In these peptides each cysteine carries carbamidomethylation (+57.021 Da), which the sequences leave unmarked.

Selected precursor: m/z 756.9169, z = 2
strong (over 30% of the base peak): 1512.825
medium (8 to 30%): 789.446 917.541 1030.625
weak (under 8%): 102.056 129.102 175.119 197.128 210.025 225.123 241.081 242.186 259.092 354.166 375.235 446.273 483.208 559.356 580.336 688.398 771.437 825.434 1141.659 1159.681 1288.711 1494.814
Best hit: [-17.0265]-QLEELKTELASLR (very strong, 99%)
Calculated mass: 1511.8195 Da | Precursor mass error: -0.2 ppm | Cleavages seen: 10 of 12 | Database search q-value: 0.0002 | From protein: Ribosomal protein L35, putative (ACA1_068750, L8HFS1) | Protein positions: 20-32 | Protein's organism: Acanthamoeba castellanii | Neutral mass: 1511.819 Da | Residues the ladder does not order: Q1-L2, S11-L12
Labelled peaks: 1512.825: precursor, 789.446: y7, 917.541: y8, 1030.625: y9, 483.208: b4, 354.166: b3, 688.398: y6, 259.092: internal EE, 559.356: y5, 446.273: y4, 241.081: internal EE-H2O, 175.119: y1, 102.056: imm E, 1141.659: y10-H2O, 1288.711: y11, 225.123: b2, 375.235: y3, 242.186: internal LK, 580.336: y10^2+, 825.434: b7, 197.128: a2, 771.437: y7-H2O

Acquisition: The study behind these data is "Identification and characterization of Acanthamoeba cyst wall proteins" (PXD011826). Derived from Acanthamoeba castellanii str. Neff. Cysts bead-beaten, cyst walls purified on Percoll gradient and membrane filtration, reduced, alkylated, trypsin or chymotrypsin digestion; C18 nanoUPLC, 2-40% ACN gradient 40 or 90 min, Q Exactive or Q Exactive HF, data-dependent. Experimental condition: strain: Neff; material: purified mature cyst walls. Protein digestion was performed with trypsin.